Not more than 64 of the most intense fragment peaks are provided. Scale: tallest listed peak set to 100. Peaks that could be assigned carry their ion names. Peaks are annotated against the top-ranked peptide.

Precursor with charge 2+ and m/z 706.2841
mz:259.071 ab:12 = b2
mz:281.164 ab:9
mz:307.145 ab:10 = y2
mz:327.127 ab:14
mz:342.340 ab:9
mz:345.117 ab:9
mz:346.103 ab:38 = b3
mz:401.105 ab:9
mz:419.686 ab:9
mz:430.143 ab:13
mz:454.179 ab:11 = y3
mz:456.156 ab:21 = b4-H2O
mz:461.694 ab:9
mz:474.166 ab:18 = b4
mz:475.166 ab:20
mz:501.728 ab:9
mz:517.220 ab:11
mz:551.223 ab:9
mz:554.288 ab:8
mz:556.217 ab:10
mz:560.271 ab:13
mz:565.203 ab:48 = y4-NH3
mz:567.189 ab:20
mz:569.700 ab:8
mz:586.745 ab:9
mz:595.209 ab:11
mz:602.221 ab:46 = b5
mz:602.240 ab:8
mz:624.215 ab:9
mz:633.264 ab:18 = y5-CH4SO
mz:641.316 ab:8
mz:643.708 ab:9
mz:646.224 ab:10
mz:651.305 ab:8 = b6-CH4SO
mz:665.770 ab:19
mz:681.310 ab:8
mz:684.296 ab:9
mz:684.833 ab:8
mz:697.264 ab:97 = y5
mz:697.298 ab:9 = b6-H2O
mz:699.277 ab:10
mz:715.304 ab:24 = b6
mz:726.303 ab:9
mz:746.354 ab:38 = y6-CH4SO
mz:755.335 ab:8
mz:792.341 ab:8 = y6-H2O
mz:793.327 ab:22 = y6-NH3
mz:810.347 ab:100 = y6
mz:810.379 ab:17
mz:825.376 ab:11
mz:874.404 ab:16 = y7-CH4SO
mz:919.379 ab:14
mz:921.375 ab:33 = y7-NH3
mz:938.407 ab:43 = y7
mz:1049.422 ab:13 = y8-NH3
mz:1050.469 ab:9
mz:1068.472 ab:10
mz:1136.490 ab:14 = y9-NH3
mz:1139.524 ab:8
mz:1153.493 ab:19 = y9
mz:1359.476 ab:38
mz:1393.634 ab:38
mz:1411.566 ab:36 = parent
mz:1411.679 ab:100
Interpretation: (-17.03)-QM(+15.99)SQQLDQM(+15.99)C(+57.02)K 99%
Mods: cyclisation to pyroglutamate on the N-terminus, oxidation on M2, oxidation on M9 and carbamidomethylation on C10 | Formula: C54H90N16O22S3 | Error: -2.9 ppm | Explained intensity: 55% | Bond coverage: 7 of 10 | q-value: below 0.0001

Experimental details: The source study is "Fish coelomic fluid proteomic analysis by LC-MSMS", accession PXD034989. The digest was prepared with trypsin. Spectrometer: timsTOF Pro.